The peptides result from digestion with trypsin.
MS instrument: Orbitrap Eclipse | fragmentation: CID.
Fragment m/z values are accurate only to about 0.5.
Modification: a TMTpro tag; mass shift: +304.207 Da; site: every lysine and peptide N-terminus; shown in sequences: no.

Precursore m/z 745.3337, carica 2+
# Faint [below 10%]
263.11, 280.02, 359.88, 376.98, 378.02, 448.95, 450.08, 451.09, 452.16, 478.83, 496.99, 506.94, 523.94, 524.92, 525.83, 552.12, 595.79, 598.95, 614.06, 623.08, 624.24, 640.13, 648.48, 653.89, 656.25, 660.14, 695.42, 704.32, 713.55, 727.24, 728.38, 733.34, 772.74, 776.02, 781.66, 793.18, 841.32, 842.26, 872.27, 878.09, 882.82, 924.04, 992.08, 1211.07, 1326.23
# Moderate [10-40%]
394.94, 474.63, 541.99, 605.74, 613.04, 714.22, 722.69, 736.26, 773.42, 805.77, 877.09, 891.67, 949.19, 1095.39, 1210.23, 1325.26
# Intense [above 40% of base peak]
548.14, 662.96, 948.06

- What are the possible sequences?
  M(ox)FDYAFDNF
P(correct): 99%
Alternative assignments: -

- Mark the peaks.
  280.02 is y2; 376.98 is y3-H2O; 378.02 is y3-NH3; 394.94 is y3; 452.16 is b1; 523.94 is y4-H2O; 524.92 is y4-NH3; 525.83 is y4-NH3 13C; 541.99 is y4; 598.95 is b2; 613.04 is y5; 614.06 is y5 13C; 714.22 is b3; 736.26 is precursor-H2O++; 776.02 is y6; 877.09 is b4; 878.09 is b4 13C; 948.06 is b5; 949.19 is b5 13C; 1095.39 is b6; 1210.23 is b7; 1211.07 is b7 13C